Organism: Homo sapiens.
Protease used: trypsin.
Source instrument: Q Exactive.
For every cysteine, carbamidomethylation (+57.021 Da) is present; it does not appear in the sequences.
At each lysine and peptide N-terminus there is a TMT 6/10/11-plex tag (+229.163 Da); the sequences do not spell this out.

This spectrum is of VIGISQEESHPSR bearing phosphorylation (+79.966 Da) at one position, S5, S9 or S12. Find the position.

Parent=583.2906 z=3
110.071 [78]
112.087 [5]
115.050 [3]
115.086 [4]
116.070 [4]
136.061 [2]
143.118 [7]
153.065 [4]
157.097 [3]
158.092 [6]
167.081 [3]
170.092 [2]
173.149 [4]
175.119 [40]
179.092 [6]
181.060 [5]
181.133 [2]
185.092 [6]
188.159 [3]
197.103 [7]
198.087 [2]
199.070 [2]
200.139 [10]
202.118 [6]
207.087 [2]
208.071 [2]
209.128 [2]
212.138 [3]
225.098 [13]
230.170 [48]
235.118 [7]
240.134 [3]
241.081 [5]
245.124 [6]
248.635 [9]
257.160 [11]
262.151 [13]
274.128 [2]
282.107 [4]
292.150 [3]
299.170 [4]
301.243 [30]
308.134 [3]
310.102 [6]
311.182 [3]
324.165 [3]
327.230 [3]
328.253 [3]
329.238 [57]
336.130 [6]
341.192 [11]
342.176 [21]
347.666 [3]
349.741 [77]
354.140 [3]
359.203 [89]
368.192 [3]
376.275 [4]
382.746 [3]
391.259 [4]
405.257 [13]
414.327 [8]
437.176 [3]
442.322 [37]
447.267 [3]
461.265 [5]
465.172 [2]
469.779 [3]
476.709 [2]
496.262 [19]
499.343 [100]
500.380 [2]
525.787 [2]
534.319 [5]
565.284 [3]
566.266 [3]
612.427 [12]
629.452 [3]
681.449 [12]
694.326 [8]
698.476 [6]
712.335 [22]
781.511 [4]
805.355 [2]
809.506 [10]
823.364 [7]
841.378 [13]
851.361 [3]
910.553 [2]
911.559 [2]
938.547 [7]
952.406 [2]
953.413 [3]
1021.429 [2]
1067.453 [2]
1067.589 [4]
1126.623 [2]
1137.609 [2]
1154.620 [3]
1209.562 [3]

Judged by y5^2 at 292.150, y6 at 712.335 and y7 at 841.378, the fit is to S5 and not to S9. ion(s): y3 at 359.203, y4 at 496.262 and y6 at 712.335 | fits: S5 | does not fit: S12. With the modification at S5, the peptide reads VIGIS(ph)QEESHPSR.

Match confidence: confident, 99%
Assigned peaks:
y1: 175.119
y2: 262.151
y3: 359.203
y4: 496.262
y4^2: 248.635
y5^2: 292.150
y6: 712.335
y7: 841.378
b1: 329.238
b2: 442.322
b3: 499.343
b4: 612.427
y1-17: 158.092
y2-17: 245.124
y3-18: 341.192
y3-17: 342.176
y5-18: 565.284
y5-17: 566.266
y6-18: 694.326
y6-18^2: 347.666
y7-18: 823.364
y8-17: 952.406
y8-17^2: 476.709
b5-98: 681.449
b6-98: 809.506
b7-98: 938.547
b8-98: 1067.589
b9-98: 1154.620
a1: 301.243
a2: 414.327
internal PS-28: 157.097
internal PS-18: 167.081
internal PS: 185.092
internal SH-28: 197.103
internal SH-18: 207.087
internal SH: 225.098
internal HP: 235.118
internal ESH-18: 336.130
internal ESH: 354.140
immonium H: 110.071
immonium R-17: 112.087
intact tag: 230.170
y8-17 iso1: 953.413